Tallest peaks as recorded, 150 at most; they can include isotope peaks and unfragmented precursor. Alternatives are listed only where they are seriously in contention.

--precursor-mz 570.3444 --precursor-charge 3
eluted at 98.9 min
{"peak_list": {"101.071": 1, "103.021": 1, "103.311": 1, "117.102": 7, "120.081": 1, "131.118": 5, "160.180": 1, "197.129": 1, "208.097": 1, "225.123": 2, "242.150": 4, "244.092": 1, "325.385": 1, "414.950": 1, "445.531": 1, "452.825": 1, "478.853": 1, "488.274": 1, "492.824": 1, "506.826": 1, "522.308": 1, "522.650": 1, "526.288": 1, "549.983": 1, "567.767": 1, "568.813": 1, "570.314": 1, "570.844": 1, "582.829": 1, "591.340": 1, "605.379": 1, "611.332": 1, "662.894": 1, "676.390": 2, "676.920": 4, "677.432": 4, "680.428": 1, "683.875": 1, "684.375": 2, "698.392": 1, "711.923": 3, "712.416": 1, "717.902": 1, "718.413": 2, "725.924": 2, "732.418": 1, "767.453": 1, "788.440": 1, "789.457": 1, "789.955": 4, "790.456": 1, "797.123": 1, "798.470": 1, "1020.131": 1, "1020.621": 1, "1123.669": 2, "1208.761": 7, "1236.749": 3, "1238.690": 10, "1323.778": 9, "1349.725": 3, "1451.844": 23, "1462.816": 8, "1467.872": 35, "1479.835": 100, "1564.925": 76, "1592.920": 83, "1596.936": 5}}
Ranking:
#1 LQDSARLQRLLQGLV-(amid) | fairly confident
PTMs: amidation on the C-terminus
Molecular formula: C74H133N25O21
Calculated mass: 1708.0108 Da
Precursor error: +0.3 ppm
Bond coverage: 6 of 14
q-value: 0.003
Taxon: Mus musculus
Neutral mass: 1708.011 Da
Residues the ladder does not order: S4-L10, L11-G13
Marked peaks:
* 117.102 = y1
* 676.920 = y12^2+
* 1467.872 = y13
* 798.470 = y14^2+
* 242.150 = b2
* 591.340 = b10^2+
* 1479.835 = b13
* 1592.920 = b14
* 725.924 = y13-NH3^2+
* 789.457 = y14-H2O^2+
* 789.955 = y14-NH3^2+
* 225.123 = b2-NH3
* 526.288 = b9-NH3^2+
* 582.829 = b10-NH3^2+
* 1462.816 = b13-NH3
* 788.440 = b14-NH3^2+
* 1451.844 = a13
* 1564.925 = a14
* 244.092 = int(QD)
* 101.071 = Imm-Q
* 790.456 = y14-NH3^2+ 13C

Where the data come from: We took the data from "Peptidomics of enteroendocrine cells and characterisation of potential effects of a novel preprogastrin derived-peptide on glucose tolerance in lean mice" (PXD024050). The sample was obtained from Mus musculus. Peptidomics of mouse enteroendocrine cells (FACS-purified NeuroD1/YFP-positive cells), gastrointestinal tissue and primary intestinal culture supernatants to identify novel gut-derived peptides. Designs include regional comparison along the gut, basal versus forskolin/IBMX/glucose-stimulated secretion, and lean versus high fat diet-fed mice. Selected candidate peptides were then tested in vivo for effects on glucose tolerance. Protease treatment was omitted before the peptides were measured. The experiment used Q Exactive as its mass spectrometer.